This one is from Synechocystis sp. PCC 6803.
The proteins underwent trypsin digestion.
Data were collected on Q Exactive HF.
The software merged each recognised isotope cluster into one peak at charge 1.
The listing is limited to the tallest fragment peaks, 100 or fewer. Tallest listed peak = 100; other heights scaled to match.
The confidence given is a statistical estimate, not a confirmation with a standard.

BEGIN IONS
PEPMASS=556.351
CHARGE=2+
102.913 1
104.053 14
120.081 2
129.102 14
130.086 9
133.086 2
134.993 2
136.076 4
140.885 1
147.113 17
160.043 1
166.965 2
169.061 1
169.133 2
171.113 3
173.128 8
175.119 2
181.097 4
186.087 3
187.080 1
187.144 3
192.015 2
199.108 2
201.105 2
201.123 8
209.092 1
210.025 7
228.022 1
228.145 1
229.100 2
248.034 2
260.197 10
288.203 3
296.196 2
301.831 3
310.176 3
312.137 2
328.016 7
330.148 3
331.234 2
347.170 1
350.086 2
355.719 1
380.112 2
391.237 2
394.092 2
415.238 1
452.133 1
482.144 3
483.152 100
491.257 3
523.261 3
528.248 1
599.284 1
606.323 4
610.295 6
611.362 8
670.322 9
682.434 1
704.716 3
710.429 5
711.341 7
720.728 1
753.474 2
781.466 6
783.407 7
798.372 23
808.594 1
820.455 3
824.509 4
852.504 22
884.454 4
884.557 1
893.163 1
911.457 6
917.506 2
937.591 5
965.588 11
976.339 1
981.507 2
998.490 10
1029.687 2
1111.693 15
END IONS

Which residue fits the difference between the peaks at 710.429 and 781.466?
With a residue mass of 71.037, alanine (A) matches the gap of 71.037.

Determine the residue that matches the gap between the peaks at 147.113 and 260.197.
The gap is 113.084, which matches leucine or isoleucine (L/I), residue mass 113.084.

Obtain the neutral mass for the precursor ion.
1110.687 Da; that is (m/z − 1.00728) times 2.

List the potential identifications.
1. ARGVLNVAAIK, 0.99

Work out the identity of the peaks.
[(129.102, "y1-H2O"), (130.086, "y1-NH3"), (147.113, "y1"), (228.145, "b2"), (260.197, "y2"), (331.234, "y3"), (355.719, "b7²⁺"), (391.237, "b8²⁺"), (611.362, "b6"), (682.434, "a7"), (710.429, "b7"), (753.474, "a8"), (781.466, "b8"), (824.509, "a9"), (852.504, "b9"), (884.557, "y9"), (937.591, "a10"), (965.588, "b10"), (1111.693, "precursor")]

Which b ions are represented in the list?
b2, b6, b7, b8, b9 and b10.